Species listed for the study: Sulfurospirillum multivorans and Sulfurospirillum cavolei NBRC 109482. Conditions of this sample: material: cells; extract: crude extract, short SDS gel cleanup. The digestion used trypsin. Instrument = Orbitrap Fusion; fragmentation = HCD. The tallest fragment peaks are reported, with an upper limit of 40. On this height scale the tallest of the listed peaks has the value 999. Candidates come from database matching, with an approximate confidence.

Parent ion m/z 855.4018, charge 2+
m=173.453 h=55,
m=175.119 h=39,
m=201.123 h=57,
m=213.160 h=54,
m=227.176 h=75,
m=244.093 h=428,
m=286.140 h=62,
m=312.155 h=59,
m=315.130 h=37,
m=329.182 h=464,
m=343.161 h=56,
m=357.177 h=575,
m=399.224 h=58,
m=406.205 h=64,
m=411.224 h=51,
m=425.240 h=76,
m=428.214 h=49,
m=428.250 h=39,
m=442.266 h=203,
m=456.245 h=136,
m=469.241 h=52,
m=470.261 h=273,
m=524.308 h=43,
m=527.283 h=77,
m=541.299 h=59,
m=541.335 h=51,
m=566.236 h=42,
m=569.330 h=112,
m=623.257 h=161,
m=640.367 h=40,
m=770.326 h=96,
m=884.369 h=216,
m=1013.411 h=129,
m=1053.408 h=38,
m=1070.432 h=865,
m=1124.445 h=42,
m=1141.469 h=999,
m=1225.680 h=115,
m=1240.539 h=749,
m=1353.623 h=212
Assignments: y1 = 175.119, IV internal = 213.160, II internal = 227.176, b3 = 244.093, GDI internal = 286.140, a4 = 329.182, b4 = 357.177, GDII internal = 399.224, y4 = 406.205, a5 = 442.266, b5 = 470.261, a6 = 541.335, y5 = 566.236, b6 = 569.330, y6 = 623.257, b7 = 640.367, y7 = 770.326, y8 = 884.369, y9 = 1013.411, y10-NH3 = 1053.408, y10 = 1070.432, y11-NH3 = 1124.445, y11 = 1141.469, y12 = 1240.539, y13 = 1353.623
Possible identities:
* AGDIIVAGENFGC[Carbamidomethyl]GSSR (prob. 99%)
Modified residues: carbamidomethylation on C13 | Elemental formula: C70H112N22O26S | Explained intensity: 86% | Backbone bonds with an ion: 12 of 16 | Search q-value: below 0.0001 | Precursor neutral mass: 1708.789 Da | Order not shown by the fragments: A1-D3, G14-S16